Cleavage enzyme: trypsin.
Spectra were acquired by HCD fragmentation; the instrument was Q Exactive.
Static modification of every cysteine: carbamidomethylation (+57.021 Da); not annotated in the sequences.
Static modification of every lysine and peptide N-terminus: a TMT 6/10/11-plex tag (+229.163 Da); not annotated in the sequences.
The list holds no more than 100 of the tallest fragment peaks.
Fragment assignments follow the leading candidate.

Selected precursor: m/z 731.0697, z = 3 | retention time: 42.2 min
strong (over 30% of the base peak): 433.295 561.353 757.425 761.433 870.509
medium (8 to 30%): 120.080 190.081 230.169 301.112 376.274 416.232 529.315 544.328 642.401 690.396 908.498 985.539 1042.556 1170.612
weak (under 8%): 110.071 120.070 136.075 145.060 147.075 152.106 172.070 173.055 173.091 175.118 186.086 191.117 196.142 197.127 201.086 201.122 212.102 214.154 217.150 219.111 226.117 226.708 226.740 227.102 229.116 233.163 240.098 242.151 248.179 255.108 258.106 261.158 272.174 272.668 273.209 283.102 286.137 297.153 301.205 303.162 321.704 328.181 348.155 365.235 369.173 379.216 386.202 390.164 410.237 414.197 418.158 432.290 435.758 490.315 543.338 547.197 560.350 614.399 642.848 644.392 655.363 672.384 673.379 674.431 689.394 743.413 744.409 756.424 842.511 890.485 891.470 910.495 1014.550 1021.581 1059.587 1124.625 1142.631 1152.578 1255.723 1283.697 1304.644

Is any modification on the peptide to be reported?
Yes, it has deamidation on N7.

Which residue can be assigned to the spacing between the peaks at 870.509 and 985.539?
Gap: 115.030 | Match: asparagine (N) with deamidation | Residue mass: 115.027

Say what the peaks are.
b5+ (757.425); y2+ (433.295); b6+ (870.509); y3+ (561.353); y5+ (761.433); y4+ (690.396); y6+ (908.498); Imm-F (120.080); b9+ (1170.612); intact tag (230.169); b4+ (642.401); b3+ (529.315); internal N[Deamidated]GQ (301.112); b8+ (1042.556); y1+ (376.274); b2+ (416.232); y3-NH3+ (544.328); b7+ (985.539); internal FA-CO (191.117); internal N[Deamidated]G (173.055); internal FA (219.111); internal DL (229.116); internal IN[Deamidated]GQ (414.197); y4-H2O+ (672.384); internal AE (201.086); internal EQ-H2O (240.098); a9+ (1142.631); internal N[Deamidated]G-CO (145.060); internal IF-CO (233.163); a6+ (842.511); y7+ (1021.581); internal GQ (186.086); b10+ (1283.697); internal IF (261.158); y6-NH3+ (891.470); internal DL-CO (201.122); y4-H2O+ 13C (673.379); internal QI-CO (214.154); y3-H2O+ (543.338); b1+ (301.205); internal EQ (258.106); y3-NH3++ (272.668); internal AE-CO (173.091); internal IN[Deamidated]G (286.137); y5-NH3+ (744.409); a8+ (1014.550); internal QI (242.151); a4+ (614.399); y2++ (217.150); y6-H2O+ (890.485); internal FAE (348.155); a1+ (273.209)

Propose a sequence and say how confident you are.
ADLLDIN[Deamidated]GQIFAEQGK
Assignment confidence: near certain

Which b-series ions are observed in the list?
b1, b2, b3, b4, b5, b6, b7, b8, b9 and b10.